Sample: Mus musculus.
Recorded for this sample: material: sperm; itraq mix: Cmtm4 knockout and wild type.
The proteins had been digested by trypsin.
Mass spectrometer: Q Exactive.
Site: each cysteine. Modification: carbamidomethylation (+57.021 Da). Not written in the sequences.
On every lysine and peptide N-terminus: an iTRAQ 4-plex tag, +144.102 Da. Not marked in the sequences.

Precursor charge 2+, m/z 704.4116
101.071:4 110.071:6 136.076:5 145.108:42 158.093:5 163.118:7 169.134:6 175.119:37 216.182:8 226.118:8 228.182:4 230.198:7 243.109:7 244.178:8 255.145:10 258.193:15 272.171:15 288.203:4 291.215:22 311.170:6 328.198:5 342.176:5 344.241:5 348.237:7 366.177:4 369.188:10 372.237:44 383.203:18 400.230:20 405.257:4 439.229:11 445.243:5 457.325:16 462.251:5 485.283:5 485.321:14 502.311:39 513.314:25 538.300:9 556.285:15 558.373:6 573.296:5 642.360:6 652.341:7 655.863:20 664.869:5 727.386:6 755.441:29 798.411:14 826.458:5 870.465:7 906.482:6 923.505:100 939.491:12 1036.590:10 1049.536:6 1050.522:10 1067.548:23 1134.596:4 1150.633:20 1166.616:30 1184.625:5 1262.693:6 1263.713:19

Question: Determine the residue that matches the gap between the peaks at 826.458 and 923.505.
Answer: The gap is 97.047, which matches proline (P), residue mass 97.053.

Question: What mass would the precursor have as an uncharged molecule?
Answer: (m/z − 1.00728) × 2 = 1406.809 Da.

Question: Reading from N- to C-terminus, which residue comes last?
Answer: Arginine, R.

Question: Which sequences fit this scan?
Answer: LNIPVNQVNPR
Probability: 99%
Alternatives: n/a

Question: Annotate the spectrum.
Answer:
175.12 y1
272.17 y2
485.28 y4
727.39 y6
826.46 y7
923.51 y8
1036.59 y9
1150.63 y10
258.19 b1
372.24 b2
485.32 b3
158.09 y1-NH3
255.15 y2-NH3
369.19 y3-NH3
906.48 y8-NH3
230.20 a1
344.24 a2
457.33 a3
311.17 internal PVN
342.18 internal VNQ
439.23 internal PVNQ
538.30 internal PVNQV
652.34 internal PVNQVN
101.07 immonium Q
145.11 whole tag